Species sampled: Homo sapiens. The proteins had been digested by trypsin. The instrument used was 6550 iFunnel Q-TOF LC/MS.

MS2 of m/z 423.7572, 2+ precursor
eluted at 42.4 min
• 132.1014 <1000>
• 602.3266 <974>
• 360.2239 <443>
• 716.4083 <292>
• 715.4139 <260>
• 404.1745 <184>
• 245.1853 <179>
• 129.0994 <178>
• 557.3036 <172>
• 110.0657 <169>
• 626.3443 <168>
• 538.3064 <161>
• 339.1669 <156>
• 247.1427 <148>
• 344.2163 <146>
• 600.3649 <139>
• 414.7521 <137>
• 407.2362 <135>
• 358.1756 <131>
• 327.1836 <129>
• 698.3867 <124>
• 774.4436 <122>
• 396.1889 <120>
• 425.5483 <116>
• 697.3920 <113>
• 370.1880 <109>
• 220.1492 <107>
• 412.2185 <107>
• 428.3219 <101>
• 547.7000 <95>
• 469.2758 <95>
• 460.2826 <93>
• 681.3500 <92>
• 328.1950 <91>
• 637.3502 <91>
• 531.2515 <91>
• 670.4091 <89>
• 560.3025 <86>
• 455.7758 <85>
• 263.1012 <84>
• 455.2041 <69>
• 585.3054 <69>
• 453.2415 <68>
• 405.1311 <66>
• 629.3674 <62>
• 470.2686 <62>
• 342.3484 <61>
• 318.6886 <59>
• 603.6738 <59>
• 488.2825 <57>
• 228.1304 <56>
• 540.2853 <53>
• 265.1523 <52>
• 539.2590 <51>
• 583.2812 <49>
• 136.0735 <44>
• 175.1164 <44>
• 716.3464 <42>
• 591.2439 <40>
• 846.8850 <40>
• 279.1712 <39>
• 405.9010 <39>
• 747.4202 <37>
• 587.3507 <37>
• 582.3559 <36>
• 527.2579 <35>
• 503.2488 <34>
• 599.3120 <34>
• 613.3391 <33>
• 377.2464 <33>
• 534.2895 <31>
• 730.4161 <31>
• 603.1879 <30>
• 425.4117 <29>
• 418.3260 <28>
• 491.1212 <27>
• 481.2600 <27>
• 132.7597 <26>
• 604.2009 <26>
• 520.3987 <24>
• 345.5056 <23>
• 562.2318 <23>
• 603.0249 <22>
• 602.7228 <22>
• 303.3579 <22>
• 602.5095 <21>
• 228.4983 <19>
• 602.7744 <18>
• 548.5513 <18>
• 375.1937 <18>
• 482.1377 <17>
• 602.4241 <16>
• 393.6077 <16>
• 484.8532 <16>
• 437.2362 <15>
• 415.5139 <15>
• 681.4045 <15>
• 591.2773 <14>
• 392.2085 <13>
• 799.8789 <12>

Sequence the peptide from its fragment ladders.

The precursor's neutral mass is 845.500 Da, given m/z 423.7572 and charge 2+.

y ions in order from the C-terminus, measured from water plus a proton (19.018):
y1 132.1014: +113.0836 = L/I
y2 245.1853: +113.0839 = L/I
y(n) 600.3649: +355.1796 = an unassigned stretch
End of the y ladder to MH+: 246.14 = a gap consistent with F + V

b ions in order from the N-terminus, measured from a proton (1.007):
b2 247.1427: +246.1354 = a gap consistent with F + V
b3 360.2239: +113.0812 = L/I
b4 488.2825: +128.0586 = Q
b5 602.3266: +114.0441 = N
b6 715.4139: +113.0873 = L/I
From the final b ion to the whole peptide (MH+ minus water): 113.08 = L/I

Sequence with mass gaps: [246.1354]LQNLL. Any L could be I.

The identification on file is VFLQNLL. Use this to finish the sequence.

VF weighs 246.137, for the gap of 246.1354.
The peptide's calculated mass is 845.501 Da.

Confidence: probable
Fragment annotation: y1 = 132.1014, y2 = 245.1853, b2 = 247.1427, b3 = 360.2239, precursor-H2O++ = 414.7521, y4-H2O = 469.2758, b4-H2O = 470.2686, b4 = 488.2825, b5-NH3 = 585.3054, y5 = 600.3649, b5 = 602.3266, b6-H2O = 697.3920, b6-NH3 = 698.3867, b6 = 715.4139, y6-NH3 = 730.4161